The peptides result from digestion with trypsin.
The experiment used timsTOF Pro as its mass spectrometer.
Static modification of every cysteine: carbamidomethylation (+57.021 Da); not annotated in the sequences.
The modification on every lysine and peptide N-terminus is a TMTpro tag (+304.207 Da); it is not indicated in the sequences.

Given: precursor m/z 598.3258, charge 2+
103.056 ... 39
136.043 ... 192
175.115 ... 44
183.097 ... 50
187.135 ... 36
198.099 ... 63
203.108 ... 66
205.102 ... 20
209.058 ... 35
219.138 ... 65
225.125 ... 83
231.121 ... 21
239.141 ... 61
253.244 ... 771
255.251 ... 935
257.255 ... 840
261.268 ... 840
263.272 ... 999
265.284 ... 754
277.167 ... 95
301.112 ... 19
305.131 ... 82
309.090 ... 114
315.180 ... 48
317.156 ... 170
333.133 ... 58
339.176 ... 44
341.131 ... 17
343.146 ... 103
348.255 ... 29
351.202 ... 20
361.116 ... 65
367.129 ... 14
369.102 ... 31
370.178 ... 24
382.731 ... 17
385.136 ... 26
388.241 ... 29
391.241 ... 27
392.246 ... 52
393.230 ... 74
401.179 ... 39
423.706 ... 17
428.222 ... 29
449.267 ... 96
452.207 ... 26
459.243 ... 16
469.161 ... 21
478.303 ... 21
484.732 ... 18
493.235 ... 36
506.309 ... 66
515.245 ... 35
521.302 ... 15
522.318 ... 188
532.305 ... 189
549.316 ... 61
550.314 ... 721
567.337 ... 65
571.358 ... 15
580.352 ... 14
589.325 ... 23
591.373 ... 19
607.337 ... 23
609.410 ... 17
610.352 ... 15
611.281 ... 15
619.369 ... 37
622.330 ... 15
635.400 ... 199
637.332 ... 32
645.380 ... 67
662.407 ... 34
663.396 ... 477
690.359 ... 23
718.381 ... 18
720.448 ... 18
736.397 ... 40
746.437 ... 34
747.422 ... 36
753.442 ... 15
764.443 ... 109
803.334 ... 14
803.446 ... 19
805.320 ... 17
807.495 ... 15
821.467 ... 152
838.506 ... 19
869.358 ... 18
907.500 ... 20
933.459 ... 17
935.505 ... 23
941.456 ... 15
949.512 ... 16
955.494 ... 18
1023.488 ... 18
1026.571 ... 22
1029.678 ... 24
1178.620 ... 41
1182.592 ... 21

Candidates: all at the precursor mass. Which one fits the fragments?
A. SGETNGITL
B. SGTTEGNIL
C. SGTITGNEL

Best fit: C
Ion types: b and y; matched: 2 for A, 3 for B and 7 for C.

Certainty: near certain
Peak assignments:
internal GNE	301.112
b1	392.246
b2	449.267
y5-H2O	515.245
a3	522.318
b3-H2O	532.305
b3	550.314
precursor-H2O²⁺	589.325
a4	635.400
b4-H2O	645.380
b4	663.396
b5-H2O	746.437
b5	764.443
b6	821.467
b7	935.505